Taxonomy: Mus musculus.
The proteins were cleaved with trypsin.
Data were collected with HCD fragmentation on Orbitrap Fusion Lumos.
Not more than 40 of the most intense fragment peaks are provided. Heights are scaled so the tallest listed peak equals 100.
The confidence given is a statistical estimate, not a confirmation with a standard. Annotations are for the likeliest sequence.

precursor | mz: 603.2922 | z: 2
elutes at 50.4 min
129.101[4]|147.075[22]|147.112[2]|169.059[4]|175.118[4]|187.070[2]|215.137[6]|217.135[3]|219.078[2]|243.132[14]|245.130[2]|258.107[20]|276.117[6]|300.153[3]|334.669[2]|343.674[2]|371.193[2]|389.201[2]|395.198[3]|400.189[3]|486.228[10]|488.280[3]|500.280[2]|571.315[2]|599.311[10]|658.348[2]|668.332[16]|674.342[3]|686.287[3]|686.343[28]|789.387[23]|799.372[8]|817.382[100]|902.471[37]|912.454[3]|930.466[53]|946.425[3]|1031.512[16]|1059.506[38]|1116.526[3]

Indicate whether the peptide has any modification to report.
None.

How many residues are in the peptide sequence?
Number of residues: 11.

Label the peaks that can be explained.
{"y2 +GA": 147.075, "y3 +E": 276.117, "y4 +L": 389.201, "b4": 486.228, "b5 +I": 599.311, "b6 +S": 686.343, "b6 2+": 343.674, "b7 +M": 817.382, "b8 +L": 930.466, "b9 +E": 1059.506, "b10 +G": 1116.526, "y3-H2O": 258.107, "y4-H2O": 371.193, "b6-H2O": 668.332, "b6-H2O 2+": 334.669, "b7-H2O": 799.372, "b7-H2O 2+": 400.189, "b8-H2O": 912.454, "a5": 571.315, "a6": 658.348, "a7": 789.387, "a8": 902.471, "a9": 1031.512, "internal-EG-H2O": 169.059, "internal-EG": 187.070, "internal-EI-CO": 215.137, "internal-ML-CO": 217.135, "internal-SM": 219.078, "internal-EI": 243.132, "internal-ML": 245.130, "internal-LEG": 300.153}

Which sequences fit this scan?
ERAEISMLEGA
Confidence: almost certain